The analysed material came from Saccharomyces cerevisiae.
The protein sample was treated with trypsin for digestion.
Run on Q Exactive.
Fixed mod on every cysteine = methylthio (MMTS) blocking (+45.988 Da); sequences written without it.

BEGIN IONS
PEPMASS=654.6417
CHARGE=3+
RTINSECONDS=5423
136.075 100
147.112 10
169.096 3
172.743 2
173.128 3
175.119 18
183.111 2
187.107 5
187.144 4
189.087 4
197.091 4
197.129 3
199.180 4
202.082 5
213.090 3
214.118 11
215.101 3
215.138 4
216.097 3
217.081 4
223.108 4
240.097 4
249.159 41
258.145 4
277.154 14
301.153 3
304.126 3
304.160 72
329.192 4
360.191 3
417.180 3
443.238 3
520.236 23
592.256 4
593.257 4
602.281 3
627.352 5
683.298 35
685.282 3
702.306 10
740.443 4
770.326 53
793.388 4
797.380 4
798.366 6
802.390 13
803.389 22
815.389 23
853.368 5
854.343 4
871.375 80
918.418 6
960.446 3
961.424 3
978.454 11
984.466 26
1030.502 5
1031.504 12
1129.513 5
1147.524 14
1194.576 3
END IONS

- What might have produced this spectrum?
  VNSEQSGIYITSYTDER, 0.99

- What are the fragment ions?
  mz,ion
175.119,y1
304.160,y2
520.236,y4
683.298,y5
770.326,y6
871.375,y7
984.466,y8
1147.524,y9
214.118,b2
301.153,b3
702.306,b7
815.389,b8
978.454,b9
853.368,y7-H2O
854.343,y7-NH3
1129.513,y9-H2O
197.091,b2-NH3
685.282,b7-NH3
797.380,b8-H2O
798.366,b8-NH3
960.446,b9-H2O
961.424,b9-NH3
187.144,IT-CO internal
189.087,TS internal
197.129,IT-H2O internal
202.082,NS internal
215.138,IT internal
216.097,QS internal
217.081,SE internal
249.159,IY-CO internal
258.145,SGI internal
277.154,IY internal
136.075,immonium Y

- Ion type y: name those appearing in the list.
  y1, y2, y4, y5, y6, y7, y8 and y9.

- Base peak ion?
  m/z 136.075 is assigned as immonium Y, that is, the immonium ion of tyrosine.

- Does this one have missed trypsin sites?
  The peptide contains none.